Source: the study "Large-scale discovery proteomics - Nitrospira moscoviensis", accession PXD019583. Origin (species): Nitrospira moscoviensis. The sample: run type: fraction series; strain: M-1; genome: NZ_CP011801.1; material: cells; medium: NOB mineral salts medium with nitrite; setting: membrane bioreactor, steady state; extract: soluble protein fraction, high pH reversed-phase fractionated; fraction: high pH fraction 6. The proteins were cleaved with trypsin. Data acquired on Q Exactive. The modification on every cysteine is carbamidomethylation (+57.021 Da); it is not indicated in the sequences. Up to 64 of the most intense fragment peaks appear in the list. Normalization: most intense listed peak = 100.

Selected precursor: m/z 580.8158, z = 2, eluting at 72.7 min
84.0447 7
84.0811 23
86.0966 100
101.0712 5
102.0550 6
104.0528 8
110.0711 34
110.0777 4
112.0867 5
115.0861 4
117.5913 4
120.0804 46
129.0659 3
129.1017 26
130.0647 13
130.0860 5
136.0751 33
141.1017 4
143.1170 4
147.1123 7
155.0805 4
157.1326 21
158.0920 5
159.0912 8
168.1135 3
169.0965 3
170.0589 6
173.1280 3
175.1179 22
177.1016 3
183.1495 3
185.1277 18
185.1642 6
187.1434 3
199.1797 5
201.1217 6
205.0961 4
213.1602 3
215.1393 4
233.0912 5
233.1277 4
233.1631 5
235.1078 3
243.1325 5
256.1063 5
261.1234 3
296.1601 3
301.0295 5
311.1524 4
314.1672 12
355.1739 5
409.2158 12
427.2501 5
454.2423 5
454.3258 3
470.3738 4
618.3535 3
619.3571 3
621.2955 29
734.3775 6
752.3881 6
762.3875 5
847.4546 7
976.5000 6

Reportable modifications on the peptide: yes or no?
No, none.

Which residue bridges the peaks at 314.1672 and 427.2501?
The observed gap, 113.0829, agrees with the residue mass of leucine or isoleucine (L/I), 113.0841.

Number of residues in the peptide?
10 amino acid residues.

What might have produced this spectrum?
ALELLPDSFR
P(correct): 99%

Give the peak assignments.
imm L/I	86.0966
imm F	120.0804
y(5)	621.2955
y(1)	175.1179
a(2)	157.1326
b(2)	185.1277
y(3)	409.2158
b(3)	314.1672
y(7)	847.4546
imm E-H2O	84.0447
y(8)	976.5000
imm E	102.0550
y(6)	734.3775
y(1)-NH3	158.0920
b(4)	427.2501
imm R-NH3	112.0867
internal LE	243.1325
y(5)++	311.1524
internal LE-CO	215.1393
internal SF	235.1078
b(3)-H2O	296.1601

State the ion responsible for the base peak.
At m/z 86.0966: imm L/I, corresponding to the immonium ion of leucine or isoleucine.